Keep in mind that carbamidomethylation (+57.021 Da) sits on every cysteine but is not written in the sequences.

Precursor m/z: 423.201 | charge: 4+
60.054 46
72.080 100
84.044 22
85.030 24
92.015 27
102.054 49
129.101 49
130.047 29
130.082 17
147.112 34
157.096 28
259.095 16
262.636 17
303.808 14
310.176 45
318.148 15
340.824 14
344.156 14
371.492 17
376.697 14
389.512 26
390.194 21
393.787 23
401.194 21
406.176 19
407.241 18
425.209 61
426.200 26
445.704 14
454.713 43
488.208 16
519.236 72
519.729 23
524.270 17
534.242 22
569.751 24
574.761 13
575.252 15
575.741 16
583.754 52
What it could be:
1) LNHREEEEEVDYK 0.99
Modified residues: none
Chemical formula: C71H108N20O28
Calculated mass: 1688.7642 Da
Cleavages seen: 7 of 12
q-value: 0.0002
Protein: Nuclear polyadenylated RNA-binding protein 4 (L484_020568, W9SBD2)
Observed mass: 1688.775 Da
Peak assignments: imm. V = 72.08 | b8^2+ = 519.24 | y3 = 425.21 | b9^2+ = 583.75 | y1-18 = 129.10 | imm. E = 102.05 | y2 = 310.18 | b7^2+ = 454.71 | y1 = 147.11 | b9^3+ = 389.51 | imm. E-18 = 84.04 | b6^2+ = 390.19 | y4 = 524.27 | y4^2+ = 262.64 | b9-17^2+ = 575.25 | b7-18^2+ = 445.70 | b9-18^2+ = 574.76

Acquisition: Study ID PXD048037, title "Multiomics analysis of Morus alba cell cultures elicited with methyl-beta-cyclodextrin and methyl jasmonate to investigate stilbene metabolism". Source organism: Morus alba. The sample: material: suspension culture cells; extract: total protein, phenol extraction, tryptic digest. For digestion, trypsin was used. Instrument: 6550 iFunnel Q-TOF LC/MS, CID.